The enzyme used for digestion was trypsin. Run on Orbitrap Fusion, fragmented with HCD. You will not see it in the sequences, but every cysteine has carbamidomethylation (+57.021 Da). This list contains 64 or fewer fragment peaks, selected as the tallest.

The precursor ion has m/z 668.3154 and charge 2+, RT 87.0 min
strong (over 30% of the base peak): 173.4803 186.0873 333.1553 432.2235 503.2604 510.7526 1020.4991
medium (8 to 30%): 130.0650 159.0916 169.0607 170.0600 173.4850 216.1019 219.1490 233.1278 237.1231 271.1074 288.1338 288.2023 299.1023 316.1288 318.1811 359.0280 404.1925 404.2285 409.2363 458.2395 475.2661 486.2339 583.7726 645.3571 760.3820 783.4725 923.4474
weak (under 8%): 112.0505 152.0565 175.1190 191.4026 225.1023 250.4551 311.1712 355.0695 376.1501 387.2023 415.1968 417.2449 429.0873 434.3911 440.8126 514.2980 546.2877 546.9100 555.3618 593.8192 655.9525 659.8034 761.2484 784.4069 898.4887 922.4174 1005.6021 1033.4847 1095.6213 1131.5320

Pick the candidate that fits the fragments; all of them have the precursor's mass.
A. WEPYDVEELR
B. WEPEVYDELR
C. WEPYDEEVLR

A, i.e. WEPYDVEELR. b and y ion matches: 10 for A, 7 for B and 8 for C.

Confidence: 0.99
Ions assigned: 175.1190 -> y1; 288.2023 -> y2; 417.2449 -> y3; 546.2877 -> y4; 645.3571 -> y5; 760.3820 -> y6; 923.4474 -> y7; 1020.4991 -> y8; 510.7526 -> y8(2+); 316.1288 -> b2; 1131.5320 -> y9-H2O; 288.1338 -> a2; 659.8034 -> precursor-NH3(2+); 376.1501 -> internal-PYD; 159.0916 -> imm(W)